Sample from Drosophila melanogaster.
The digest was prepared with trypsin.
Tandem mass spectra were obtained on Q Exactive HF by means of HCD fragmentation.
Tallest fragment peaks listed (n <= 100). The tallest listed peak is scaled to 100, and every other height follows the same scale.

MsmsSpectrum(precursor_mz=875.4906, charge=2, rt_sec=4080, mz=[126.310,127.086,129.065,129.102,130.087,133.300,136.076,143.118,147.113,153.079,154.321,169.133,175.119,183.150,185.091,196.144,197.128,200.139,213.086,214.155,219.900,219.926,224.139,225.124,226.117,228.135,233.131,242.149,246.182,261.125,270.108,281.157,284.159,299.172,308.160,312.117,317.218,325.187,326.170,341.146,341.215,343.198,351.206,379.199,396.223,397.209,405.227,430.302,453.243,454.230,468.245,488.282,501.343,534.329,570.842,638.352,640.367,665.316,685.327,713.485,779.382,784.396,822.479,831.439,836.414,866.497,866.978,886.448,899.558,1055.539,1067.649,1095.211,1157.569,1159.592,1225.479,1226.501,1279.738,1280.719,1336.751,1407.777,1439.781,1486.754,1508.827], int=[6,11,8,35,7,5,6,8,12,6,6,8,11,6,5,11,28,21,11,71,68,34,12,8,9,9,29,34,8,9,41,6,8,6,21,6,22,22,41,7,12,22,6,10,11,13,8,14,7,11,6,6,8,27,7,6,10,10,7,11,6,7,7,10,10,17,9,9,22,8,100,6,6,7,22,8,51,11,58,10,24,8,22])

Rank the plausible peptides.
QITAGPDPAGELVALAVK (firm, 99%)

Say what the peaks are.
129.07 is int AG, 129.10 is y1-H2O, 130.09 is y1-NH3, 147.11 is y1, 185.09 is int PD-CO, 213.09 is int PD, 214.16 is a2, 224.14 is b2-H2O, 225.12 is b2-NH3, 226.12 is int AGP, 242.15 is b2, 246.18 is y2, 270.11 is int GPD, 317.22 is y3, 325.19 is b3-H2O, 326.17 is b3-NH3, 341.15 is int AGPD, 343.20 is b3, 396.22 is b4-H2O, 397.21 is b4-NH3, 430.30 is y4, 453.24 is b5-H2O, 454.23 is b5-NH3, 468.25 is int PAGEL, 501.34 is y5, 534.33 is y11++, 640.37 is y13++, 665.32 is b7-H2O, 713.49 is y7, 866.50 is precursor-H2O++, 866.98 is precursor-NH3++, 899.56 is y9, 1067.65 is y11, 1279.74 is y13, 1336.75 is y14, 1407.78 is y15, 1508.83 is y16

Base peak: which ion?
The peak at m/z 1067.649 belongs to y11, i.e. the last 11 residues (PAGELVALAVK), charge 1+.

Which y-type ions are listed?
y1, y2, y3, y4, y5, y7, y9, y11, y13, y14, y15 and y16.

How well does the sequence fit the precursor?
theoretical_mz=875.4909; error=-0.3 ppm.

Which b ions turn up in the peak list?
b2 and b3.